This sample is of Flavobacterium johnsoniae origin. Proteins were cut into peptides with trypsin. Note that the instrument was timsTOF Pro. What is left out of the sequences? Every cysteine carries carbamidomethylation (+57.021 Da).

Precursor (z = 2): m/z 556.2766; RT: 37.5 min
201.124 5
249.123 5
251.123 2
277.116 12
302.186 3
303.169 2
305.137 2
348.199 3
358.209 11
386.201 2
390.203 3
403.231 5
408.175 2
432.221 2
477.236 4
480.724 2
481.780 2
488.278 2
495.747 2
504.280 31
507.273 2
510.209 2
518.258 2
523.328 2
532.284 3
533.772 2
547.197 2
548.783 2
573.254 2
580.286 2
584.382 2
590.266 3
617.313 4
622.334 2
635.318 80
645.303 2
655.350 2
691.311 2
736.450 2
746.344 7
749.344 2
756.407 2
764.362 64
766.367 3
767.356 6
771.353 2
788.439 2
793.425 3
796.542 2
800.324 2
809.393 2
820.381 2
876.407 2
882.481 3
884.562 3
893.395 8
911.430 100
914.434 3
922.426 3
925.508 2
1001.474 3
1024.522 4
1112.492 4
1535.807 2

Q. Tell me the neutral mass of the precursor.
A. 1110.539 Da, obtained as 2 × (m/z − 1.00728).

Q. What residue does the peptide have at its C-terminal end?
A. Arginine [R].

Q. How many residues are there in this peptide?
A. Peptide length = 9 residues.

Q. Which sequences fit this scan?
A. SLFEMTVER, probability 99%

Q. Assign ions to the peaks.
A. 911.430 (y7), 635.318 (y5), 764.362 (y6), 504.280 (y4), 201.124 (b2), 403.231 (y3), 477.236 (b4), 1024.522 (y8), 617.313 (y5-H2O), 590.266 (b5-H2O), 390.203 (internal LFE), 691.311 (b6-H2O), 386.201 (y3-NH3)

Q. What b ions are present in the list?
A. b2 and b4.

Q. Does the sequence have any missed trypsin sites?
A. There are none.

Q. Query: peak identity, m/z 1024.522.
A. The m/z 1024.522 peak is y8, meaning the last 8 residues (LFEMTVER), charge 1+.